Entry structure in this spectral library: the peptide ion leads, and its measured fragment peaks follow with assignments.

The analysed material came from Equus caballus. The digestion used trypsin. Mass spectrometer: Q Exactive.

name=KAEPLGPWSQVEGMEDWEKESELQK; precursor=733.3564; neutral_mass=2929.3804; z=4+
| mz | int | Annotation |
| :-: | :-: | :-: |
| 130.07 | 999 |  |
| 129.10 | 906 | y1-H2O |
| 596.34 | 703 | b6 |
| 159.09 | 669 | Imm-W |
| 258.15 | 419 | y2-NH3 |
| 216.10 | 402 | internal SQ |
| 147.11 | 391 | y1 |
| 101.07 | 331 | Imm-Q |
| 329.18 | 327 | b3 |
| 120.08 | 325 |  |
| 102.06 | 297 | Imm-E |
| 130.09 | 281 | y1-NH3 |
| 804.87 | 273 | y13^2+ |
| 869.89 | 273 | y14^2+ 13C |
| 257.16 | 223 | y2-H2O |
| 284.14 | 220 | internal PW |
| 104.05 | 220 | Imm-M |
| 105.07 | 205 |  |
| 861.47 | 199 | y7 |
| 311.17 | 197 | b3-H2O |
| 869.39 | 196 | y14^2+ |
| 879.48 | 191 | b8 |
| 1094.57 | 190 | b10 |
| 860.38 | 183 | y14-H2O^2+ |
| 604.33 | 180 | y5 |
| 187.07 | 176 | internal EG |
| 183.11 | 171 | b2-NH3 |
| 256.15 | 167 | internal PW-CO |
| 240.13 | 166 |  |
| 388.26 | 166 | y3 |
| 275.17 | 164 | y2 |
| 136.08 | 163 |  |
| 244.17 | 162 |  |
| 183.15 | 162 | internal PL-CO |
| 200.14 | 159 | b2 |
| 155.08 | 158 | internal GP |
| 990.51 | 156 | y8 |
| 539.32 | 154 | b5 |
| 113.07 | 153 |  |
| 286.14 | 146 | internal VEG |
| 110.07 | 144 |  |
| 551.30 | 131 | internal PLGPW |
| 1176.59 | 128 | y9 |
| 693.40 | 119 | b7 |
| 201.12 | 119 | internal VE-CO |
| 884.52 | 116 |  |
| 143.12 | 115 | internal LG-CO |
| 300.10 | 114 | internal EGM-H2O |
| 229.12 | 111 | internal VE |
| 189.07 | 110 | internal GM |
| 1291.63 | 110 | y10 |
| 268.17 | 110 | internal PLG |
| 341.16 | 110 | internal GPW |
| 161.07 | 110 | internal GM-CO |
| 127.09 | 109 | internal GP-CO |
| 523.30 | 105 |  |
| 195.11 | 101 |  |
| 242.15 | 100 | internal LQ |
| 1420.66 | 97 | y11 |
| 1072.61 | 96 |  |
| 819.44 | 94 |  |
| 966.51 | 91 | b9 |
| 211.14 | 90 | internal PL |
| 588.80 | 90 | y9^2+ |
| 182.13 | 90 | b2-H2O |
| 918.92 | 88 | y15^2+ |
| 213.12 | 84 |  |
| 171.11 | 82 | internal LG |
| 948.50 | 80 | b9-H2O |
| 426.24 | 80 | b4 |
| 288.14 | 79 | internal WE-CO |
| 101.11 | 78 | a1 |
| 715.36 | 78 | y6-H2O |
| 587.30 | 77 | y5-NH3 |
| 199.07 | 74 |  |
| 198.09 | 72 | internal SQ-H2O |
| 837.45 | 71 |  |
| 776.35 | 70 | y12^2+ |
| 974.94 | 69 |  |
| 318.11 | 69 | internal EGM |
| 851.47 | 68 |  |
| 181.06 | 68 |  |
| 544.17 | 67 |  |
| 386.20 | 67 |  |
| 141.10 | 66 |  |
| 193.10 | 66 |  |
| 710.84 | 64 | y11^2+ |
| 562.18 | 64 |  |
| 316.13 | 63 | internal WE |
| 169.06 | 63 | internal EG-H2O |
| 125.07 | 62 |  |
| 397.17 | 62 |  |
| 175.12 | 61 |  |
| 274.12 | 61 | internal WS |
| 766.39 | 60 |  |
| 376.12 | 60 | internal MED |
| 716.35 | 60 | y6-NH3 |
| 261.09 | 60 | internal ME |
| 431.16 | 59 | internal EDW |
| 212.14 | 59 |  |
END
Probability correct: 99%

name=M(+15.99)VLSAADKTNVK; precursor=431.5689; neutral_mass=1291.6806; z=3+
| mz | int | Annotation |
| :-: | :-: | :-: |
| 129.10 | 999 | y1-H2O |
| 219.12 | 523 | a2 |
| 147.11 | 470 | y1 |
| 130.09 | 432 | y1-NH3 |
| 155.12 | 415 |  |
| 461.27 | 267 | y4 |
| 131.08 | 259 |  |
| 187.14 | 217 |  |
| 356.21 | 215 |  |
| 127.09 | 206 |  |
| 361.03 | 192 |  |
| 344.98 | 188 |  |
| 216.10 | 187 |  |
| 379.21 | 180 | y7-H2O^2+ |
| 704.39 | 167 | y6 |
| 226.12 | 165 |  |
| 208.95 | 157 |  |
| 159.08 | 147 |  |
| 100.08 | 141 |  |
| 775.43 | 138 | y7 |
| 201.12 | 135 |  |
| 210.95 | 134 |  |
| 101.07 | 133 |  |
| 589.37 | 133 | y5 |
| 381.21 | 131 |  |
| 175.12 | 130 |  |
| 467.25 | 125 | y9^2+ |
| 110.07 | 123 |  |
| 173.13 | 122 |  |
| 138.09 | 115 |  |
| 115.09 | 113 |  |
| 370.21 | 112 |  |
| 449.71 | 111 |  |
| 933.50 | 110 | y9 |
| 454.27 | 101 | b5-CH4SO |
| 254.15 | 97 |  |
| 183.11 | 95 | b2-CH4SO |
| 185.17 | 95 |  |
| 388.22 | 94 | y7^2+ |
| 543.29 | 61 |  |
| 223.14 | 60 |  |
| 244.13 | 60 |  |
| 186.12 | 59 |  |
| 246.18 | 59 | y2 |
| 247.11 | 57 | b2 |
END
Probability correct: 99%

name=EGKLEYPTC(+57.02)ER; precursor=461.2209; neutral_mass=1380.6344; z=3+
| mz | int | Annotation |
| :-: | :-: | :-: |
| 136.08 | 999 | Imm-Y |
| 129.10 | 374 |  |
| 565.24 | 329 | y4 |
| 662.29 | 287 | y5 |
| 464.19 | 210 | y3 |
| 175.12 | 200 | y1 |
| 644.28 | 195 | y5-H2O |
| 410.24 | 161 | b4-H2O |
| 102.06 | 151 | a1 |
| 408.19 | 127 |  |
| 392.23 | 114 |  |
| 575.23 | 111 |  |
| 539.28 | 106 | b5-H2O |
| 359.03 | 101 |  |
| 331.65 | 94 | y5^2+ |
| 119.05 | 76 |  |
| 304.16 | 66 | y2 |
| 297.16 | 58 | b3-H2O |
| 171.11 | 55 | internal PT-CO |
| 186.12 | 48 | internal GK |
| 557.29 | 47 | b5 |
| 116.07 | 47 |  |
| 158.09 | 47 | y1-NH3 |
| 207.15 | 43 |  |
| 702.35 | 42 | b6-H2O |
| 243.13 | 41 | internal LE |
| 528.28 | 41 |  |
| 112.09 | 39 | Imm-R-NH3 |
| 511.29 | 38 |  |
| 382.25 | 37 |  |
| 195.11 | 36 |  |
| 547.23 | 36 | y4-H2O |
| 129.07 | 36 |  |
| 428.25 | 36 | b4 |
| 130.05 | 35 |  |
| 415.20 | 35 |  |
| 247.15 | 34 |  |
| 262.09 | 34 | internal TC(+57.02) |
| 447.17 | 32 | y3-NH3 |
| 247.11 | 31 |  |
| 133.04 | 30 | Imm-C(cam) |
| 272.07 | 30 | internal C(+57.02)E-H2O |
| 199.11 | 27 | internal PT |
| 290.08 | 27 | internal C(+57.02)E |
| 426.20 | 27 |  |
| 169.06 | 26 | b2-H2O |
| 287.14 | 26 | y2-NH3 |
| 120.08 | 26 |  |
| 720.36 | 25 | b6 |
| 315.17 | 25 | b3 |
| 674.35 | 24 |  |
| 167.06 | 24 |  |
| 215.14 | 22 | internal LE-CO |
| 429.09 | 22 |  |
| 244.08 | 21 | internal TC(+57.02)-H2O |
| 269.13 | 20 |  |
| 571.25 | 19 |  |
| 115.09 | 18 |  |
| 281.20 | 18 |  |
| 380.19 | 18 |  |
| 119.08 | 18 |  |
| 545.31 | 18 |  |
| 521.22 | 18 |  |
| 186.09 | 17 |  |
| 265.12 | 17 |  |
| 288.12 | 17 |  |
| 573.30 | 17 |  |
| 147.11 | 16 |  |
| 310.11 | 16 |  |
| 286.15 | 16 | y2-H2O |
| 212.14 | 15 |  |
| 531.20 | 15 |  |
| 141.07 | 15 |  |
| 450.73 | 14 | b8-H2O^2+ |
| 500.29 | 14 |  |
END
Probability correct: 99%